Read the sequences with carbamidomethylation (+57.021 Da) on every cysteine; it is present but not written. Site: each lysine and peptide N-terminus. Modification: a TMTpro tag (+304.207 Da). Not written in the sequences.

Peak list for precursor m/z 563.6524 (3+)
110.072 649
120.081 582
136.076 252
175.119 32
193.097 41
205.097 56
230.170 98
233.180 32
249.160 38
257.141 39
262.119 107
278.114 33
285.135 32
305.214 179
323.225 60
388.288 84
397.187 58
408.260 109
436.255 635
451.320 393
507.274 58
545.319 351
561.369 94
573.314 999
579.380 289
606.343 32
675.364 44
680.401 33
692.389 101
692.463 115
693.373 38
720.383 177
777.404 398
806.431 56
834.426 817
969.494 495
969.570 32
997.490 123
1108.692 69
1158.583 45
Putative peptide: MHFGGYIQK
ID confidence: secure, 99%
Modified residues: only the fixed ones
Molecular formula: C66[13C]14H123N15[15N]4O18S
Calculated monoisotopic mass: 1687.9365 Da
Error: -0.7 ppm
Explained intensity: 90%
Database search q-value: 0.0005
Source protein: Troponin T, cardiac muscle (TNNT2, P45379)
Specificity: one end was not made by the enzyme
Stretches of unproven order: none
Ions assigned: y1 451.320, y2 579.380, y3 692.463, y6 969.570, b1 436.255, b2 573.314, b3 720.383, b4 777.404, b5 834.426, b6 997.490, y2-18 561.369, a1 408.260, a2 545.319, a3 692.389, a5 806.431, a6 969.494, internal-FG 205.097, internal-HF-28 257.141, internal-FGG 262.119, internal-GGY 278.114, internal-HF 285.135, H immonium 110.072, F immonium 120.081, Y immonium 136.076, cleaved tag 305.214

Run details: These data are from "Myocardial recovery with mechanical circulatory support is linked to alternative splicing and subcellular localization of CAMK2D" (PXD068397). Species: Homo sapiens. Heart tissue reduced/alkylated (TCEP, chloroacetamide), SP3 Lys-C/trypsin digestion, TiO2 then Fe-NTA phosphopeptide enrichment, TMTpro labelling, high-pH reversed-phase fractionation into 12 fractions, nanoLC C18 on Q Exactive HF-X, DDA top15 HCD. Protease: trypsin. Instrument for these spectra: Q Exactive HF-X. These are deconvoluted peaks, so an ion of higher charge, the precursor included, can appear at its 1+ m/z.